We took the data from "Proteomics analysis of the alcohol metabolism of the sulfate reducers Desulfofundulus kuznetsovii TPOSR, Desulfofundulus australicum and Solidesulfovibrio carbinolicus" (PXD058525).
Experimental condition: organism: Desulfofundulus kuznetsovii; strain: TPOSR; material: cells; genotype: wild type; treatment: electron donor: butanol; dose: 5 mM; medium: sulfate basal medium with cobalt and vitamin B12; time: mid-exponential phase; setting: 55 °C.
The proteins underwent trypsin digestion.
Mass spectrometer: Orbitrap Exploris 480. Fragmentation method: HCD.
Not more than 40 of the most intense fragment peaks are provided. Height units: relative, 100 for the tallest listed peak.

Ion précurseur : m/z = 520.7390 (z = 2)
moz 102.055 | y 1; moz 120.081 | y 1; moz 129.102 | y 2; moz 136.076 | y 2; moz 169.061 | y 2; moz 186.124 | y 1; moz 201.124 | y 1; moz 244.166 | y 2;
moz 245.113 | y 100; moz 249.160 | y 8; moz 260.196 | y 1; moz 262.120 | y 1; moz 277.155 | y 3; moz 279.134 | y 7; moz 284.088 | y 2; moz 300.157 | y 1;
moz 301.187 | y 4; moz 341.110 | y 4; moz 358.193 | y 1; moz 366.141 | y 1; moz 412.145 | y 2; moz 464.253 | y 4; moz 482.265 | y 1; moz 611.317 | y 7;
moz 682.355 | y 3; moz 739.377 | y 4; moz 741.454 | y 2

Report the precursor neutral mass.
First m/z − 1.00728, then × 2: 1039.463 Da.

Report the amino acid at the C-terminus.
Lysine (K)

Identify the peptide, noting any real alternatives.
EGDGAFYGPK (prob. 0.99)

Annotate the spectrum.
{"102.055": "a1+", "120.081": "immonium F", "129.102": "y1-H2O+", "136.076": "immonium Y", "169.061": "b2-H2O+", "244.166": "y2+", "284.088": "b3-H2O+", "301.187": "y3+", "341.110": "b4-H2O+", "412.145": "b5-H2O+", "464.253": "y4+", "611.317": "y5+", "682.355": "y6+", "739.377": "y7+"}

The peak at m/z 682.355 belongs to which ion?
That's y6+ at m/z 682.355, in other words the last 6 residues (AFYGPK), charge 1+.

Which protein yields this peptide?
Threonine--tRNA ligase (thrS, A0A1M5BZY4, Desulfofundulus australicus), residues 454 to 463 (shared; other genes: 3).

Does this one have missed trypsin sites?
Zero.

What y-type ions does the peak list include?
y2, y3, y4, y5, y6 and y7.